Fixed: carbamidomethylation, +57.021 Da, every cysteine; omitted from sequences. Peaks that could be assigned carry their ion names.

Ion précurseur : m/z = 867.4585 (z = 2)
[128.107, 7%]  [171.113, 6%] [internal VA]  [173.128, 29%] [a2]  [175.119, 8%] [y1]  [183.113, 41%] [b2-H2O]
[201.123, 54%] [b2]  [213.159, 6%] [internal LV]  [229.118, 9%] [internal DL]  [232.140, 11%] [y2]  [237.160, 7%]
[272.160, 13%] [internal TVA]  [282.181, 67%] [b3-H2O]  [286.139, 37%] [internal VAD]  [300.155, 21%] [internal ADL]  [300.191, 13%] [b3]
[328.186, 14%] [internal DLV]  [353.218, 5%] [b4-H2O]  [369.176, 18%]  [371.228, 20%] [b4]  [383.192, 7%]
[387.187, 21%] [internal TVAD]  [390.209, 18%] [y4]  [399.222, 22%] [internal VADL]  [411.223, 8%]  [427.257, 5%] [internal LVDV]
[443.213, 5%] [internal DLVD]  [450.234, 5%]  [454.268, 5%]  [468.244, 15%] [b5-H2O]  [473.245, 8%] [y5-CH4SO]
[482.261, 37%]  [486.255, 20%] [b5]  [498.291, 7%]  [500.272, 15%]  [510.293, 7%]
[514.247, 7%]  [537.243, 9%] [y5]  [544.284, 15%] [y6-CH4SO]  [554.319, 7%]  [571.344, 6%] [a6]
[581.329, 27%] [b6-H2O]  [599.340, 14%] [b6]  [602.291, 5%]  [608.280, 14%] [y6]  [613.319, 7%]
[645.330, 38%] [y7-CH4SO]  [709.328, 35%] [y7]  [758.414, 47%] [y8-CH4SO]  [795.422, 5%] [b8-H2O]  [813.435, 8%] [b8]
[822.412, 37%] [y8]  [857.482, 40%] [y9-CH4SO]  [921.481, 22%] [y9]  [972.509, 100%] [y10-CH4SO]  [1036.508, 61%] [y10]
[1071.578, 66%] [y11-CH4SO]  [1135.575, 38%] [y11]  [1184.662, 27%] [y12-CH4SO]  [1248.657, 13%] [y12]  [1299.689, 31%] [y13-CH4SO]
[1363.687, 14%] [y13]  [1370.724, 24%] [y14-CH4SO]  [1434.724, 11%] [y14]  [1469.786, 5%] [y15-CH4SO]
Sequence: VTVADLVDVITAM(+15.99)GTGR
ID confidence: 99%
Alternative assignments: none close
Modified residues: oxidation on M13
Molecular formula: C73H128N20O26S
Precursor error: -0.3 ppm
Backbone bonds with an ion: 14 of 16
Residues whose order the peaks leave open: V1-T2, G14-T15

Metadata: Species listed for the study: Spodoptera frugiperda and Trichoplusia ni. Sample details: strain: Sf21; material: cells; extract: tryptic peptides, high pH reversed-phase prefractionated; method: MaxQuant Andromeda peak list, HCD FTMS. The proteins had been digested by trypsin. Fragments with a clear isotope pattern were recalculated as singly charged ions.